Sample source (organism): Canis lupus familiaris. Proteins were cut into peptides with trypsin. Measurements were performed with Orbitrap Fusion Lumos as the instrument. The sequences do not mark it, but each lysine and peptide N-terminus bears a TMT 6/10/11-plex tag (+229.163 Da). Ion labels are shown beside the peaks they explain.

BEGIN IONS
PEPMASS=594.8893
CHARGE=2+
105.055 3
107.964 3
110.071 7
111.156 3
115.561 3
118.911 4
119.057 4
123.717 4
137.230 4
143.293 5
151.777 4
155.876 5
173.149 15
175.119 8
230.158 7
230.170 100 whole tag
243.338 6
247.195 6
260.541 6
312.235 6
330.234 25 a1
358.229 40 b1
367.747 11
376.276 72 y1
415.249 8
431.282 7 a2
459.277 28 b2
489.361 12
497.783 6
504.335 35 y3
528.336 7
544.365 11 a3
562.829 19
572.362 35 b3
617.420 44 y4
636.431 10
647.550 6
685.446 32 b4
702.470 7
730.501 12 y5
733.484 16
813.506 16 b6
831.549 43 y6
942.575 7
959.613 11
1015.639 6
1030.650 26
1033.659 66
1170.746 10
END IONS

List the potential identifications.
QTLLGAK, probability 90%

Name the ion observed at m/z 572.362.
m/z 572.362 corresponds to b3, i.e. the first 3 residues (QTL), charge 1+.

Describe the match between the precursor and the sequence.
The error is -0.3 ppm relative to the theoretical m/z of 594.8895.

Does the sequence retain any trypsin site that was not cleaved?
None were missed.